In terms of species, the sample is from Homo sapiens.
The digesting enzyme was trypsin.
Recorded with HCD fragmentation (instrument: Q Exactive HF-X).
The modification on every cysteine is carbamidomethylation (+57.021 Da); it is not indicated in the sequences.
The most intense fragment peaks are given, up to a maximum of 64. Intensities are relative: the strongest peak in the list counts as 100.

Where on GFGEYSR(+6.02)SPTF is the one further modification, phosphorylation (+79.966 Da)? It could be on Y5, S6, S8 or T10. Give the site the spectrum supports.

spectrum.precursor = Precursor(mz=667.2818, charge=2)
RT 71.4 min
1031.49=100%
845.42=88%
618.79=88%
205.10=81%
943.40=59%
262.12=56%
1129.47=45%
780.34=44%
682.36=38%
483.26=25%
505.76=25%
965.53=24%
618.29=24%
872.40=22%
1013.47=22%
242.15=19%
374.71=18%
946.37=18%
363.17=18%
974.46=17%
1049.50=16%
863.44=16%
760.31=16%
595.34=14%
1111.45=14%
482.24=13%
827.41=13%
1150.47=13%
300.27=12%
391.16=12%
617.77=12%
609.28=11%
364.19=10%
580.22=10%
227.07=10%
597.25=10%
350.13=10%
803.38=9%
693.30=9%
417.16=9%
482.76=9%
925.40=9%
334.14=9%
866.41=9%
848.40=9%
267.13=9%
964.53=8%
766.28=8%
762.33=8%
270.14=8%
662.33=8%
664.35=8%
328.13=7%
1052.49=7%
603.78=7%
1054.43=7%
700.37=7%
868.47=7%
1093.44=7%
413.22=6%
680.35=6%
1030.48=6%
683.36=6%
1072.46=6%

Judged by y5 at 693.30 and b7 at 803.38, the fit is to S8 and not to S6. The ions y2 at 267.13 and y3 at 364.19 fit S8 and not T10. Ion evidence (y5 at 693.30, y6 at 780.34 and b7 at 803.38) fits S8, not Y5. The location is S8: GFGEYSR(+6.02)S(+79.97)PTF.

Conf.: 99%
Labelled peaks: 267.13 (y2 +TF), 364.19 (y3 +P), 693.30 (y5 +R(+6.02)S(+79.97)), 780.34 (y6 +S), 943.40 (y7 +Y), 1129.47 (y9 +GE), 205.10 (b2 +GF), 262.12 (b3 +G), 391.16 (b4 +E), 803.38 (b7 +YSR(+6.02)), 595.34 (y5-H3PO4), 682.36 (y6-H3PO4), 762.33 (y6-H2O), 845.42 (y7-H3PO4), 925.40 (y7-H2O), 974.46 (y8-H3PO4), 1054.43 (y8-H2O), 1031.49 (y9-H3PO4), 1111.45 (y9-H2O), 872.40 (b8-H3PO4), 1150.47 (b10-H2O), 363.17 (a4), 618.29 (p-H3PO4²⁺), 334.14 (FGE internal), 350.13 (GEY internal), 413.22 (YSR(+6.02) internal), 417.16 (SR(+6.02)S(+79.97) internal), 580.22 (YSR(+6.02)S(+79.97) internal)